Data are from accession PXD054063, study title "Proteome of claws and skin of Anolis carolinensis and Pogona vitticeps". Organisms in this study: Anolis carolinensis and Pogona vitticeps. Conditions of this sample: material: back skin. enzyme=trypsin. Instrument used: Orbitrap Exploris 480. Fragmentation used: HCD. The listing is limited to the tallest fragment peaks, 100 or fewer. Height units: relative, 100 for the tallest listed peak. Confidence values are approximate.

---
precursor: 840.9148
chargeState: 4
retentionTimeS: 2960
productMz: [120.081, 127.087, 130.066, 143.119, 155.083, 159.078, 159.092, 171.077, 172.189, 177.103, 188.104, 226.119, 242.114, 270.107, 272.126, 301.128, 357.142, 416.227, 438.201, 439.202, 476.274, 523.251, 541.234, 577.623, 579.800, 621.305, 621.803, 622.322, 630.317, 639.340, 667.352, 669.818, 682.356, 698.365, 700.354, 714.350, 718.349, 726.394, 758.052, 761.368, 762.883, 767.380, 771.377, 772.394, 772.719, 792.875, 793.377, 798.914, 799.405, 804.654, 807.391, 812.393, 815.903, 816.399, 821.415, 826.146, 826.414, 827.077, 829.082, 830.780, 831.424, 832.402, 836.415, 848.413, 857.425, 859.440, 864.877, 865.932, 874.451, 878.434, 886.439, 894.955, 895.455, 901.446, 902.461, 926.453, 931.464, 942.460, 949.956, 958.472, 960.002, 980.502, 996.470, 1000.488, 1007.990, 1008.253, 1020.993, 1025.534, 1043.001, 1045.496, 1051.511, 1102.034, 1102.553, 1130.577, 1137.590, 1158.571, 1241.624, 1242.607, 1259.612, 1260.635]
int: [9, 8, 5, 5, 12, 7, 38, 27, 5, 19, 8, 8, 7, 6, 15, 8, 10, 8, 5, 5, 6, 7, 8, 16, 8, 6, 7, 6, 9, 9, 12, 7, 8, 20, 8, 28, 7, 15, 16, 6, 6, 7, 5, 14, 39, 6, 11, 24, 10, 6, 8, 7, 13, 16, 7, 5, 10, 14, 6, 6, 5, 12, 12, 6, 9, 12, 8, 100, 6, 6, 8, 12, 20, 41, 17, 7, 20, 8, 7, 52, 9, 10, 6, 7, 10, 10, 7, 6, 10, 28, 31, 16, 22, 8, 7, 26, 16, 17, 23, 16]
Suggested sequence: ASEVSRDSVNLTWNAPANDGGSRVTHYTVEK (0.90)
Mass error: +5.1 ppm
Share of listed intensity explained: 52%
Cleavages seen: 14 of 30
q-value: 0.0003
From protein: Titin (TTN, A0ABM5EUM0)
Protein's organism: Pogona vitticeps
Ions assigned:
y16^2: 865.932
y18^2: 958.472
y17^2: 901.446
y21^3: 772.719
immonium W: 159.092
y19^2: 1051.511
b10: 1045.496
b13-H2O^2: 714.350
b11: 1158.571
b12: 1259.612
b9: 931.464
b24^2: 1242.607
b15^2 M+1: 816.399
b12-H2O: 1241.624
y20^2: 1102.034
y16^3: 577.623
b15^2: 815.903
y12^2: 667.352
parent-H2O^4: 836.415
y7-H2O: 859.440
b20^2: 1043.001
y5: 639.340
b6: 630.317
y16-NH3^2: 857.425
b15-NH3^2: 807.391
b11^2: 579.800
b12-NH3^2: 621.803
y18-NH3^2: 949.956
b10^2: 523.251
b2: 159.078
y4: 476.274
y5-NH3: 622.322
b3-H2O: 270.107
b12-H2O^2: 621.305
y2-NH3^2: 130.066
b14-H2O^2: 771.377